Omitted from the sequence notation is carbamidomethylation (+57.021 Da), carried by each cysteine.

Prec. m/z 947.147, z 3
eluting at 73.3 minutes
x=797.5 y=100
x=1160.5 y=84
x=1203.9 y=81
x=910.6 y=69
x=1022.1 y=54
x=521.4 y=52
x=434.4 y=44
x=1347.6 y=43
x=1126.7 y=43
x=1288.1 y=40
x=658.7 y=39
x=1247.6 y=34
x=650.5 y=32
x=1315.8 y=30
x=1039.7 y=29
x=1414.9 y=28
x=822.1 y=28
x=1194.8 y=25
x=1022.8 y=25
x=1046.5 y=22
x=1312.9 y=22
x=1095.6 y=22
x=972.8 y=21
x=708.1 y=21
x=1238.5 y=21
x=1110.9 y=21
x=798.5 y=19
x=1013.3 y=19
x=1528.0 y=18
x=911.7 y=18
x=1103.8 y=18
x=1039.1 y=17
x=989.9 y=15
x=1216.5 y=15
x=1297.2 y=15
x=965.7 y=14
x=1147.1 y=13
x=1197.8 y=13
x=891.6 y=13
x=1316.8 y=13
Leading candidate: MAVDTKLDNDLVVLDASELFESSVTK
Probability: 99%
Monoisotopic mass: 2838.4209 Da; Neutral mass: 2838.419 Da; Residues whose order the peaks leave open: M1-V12, V24-T25
What each peak is: 434.4 -> y4 | 521.4 -> y5 | 650.5 -> y6 | 658.7 -> b12++ | 708.1 -> b13++ | 797.5 -> y7 | 798.5 -> y7 isotope | 822.1 -> b15++ | 910.6 -> y8 | 911.7 -> y8 isotope | 965.7 -> b18++ | 1013.3 -> b19-H2O++ | 1022.1 -> b19++ | 1039.7 -> y9 | 1095.6 -> b20++ | 1126.7 -> y10 | 1160.5 -> b21++ | 1194.8 -> b22-H2O++ | 1197.8 -> y11 | 1203.9 -> b22++ | 1238.5 -> b23-H2O++ | 1247.6 -> b23++ | 1312.9 -> y12 | 1315.8 -> b12 | 1316.8 -> b12 isotope | 1347.6 -> b25++ | 1414.9 -> b13 | 1528.0 -> b14

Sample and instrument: The proteins had been digested by trypsin. The fragment scans are low resolution (about ±0.5 m/z).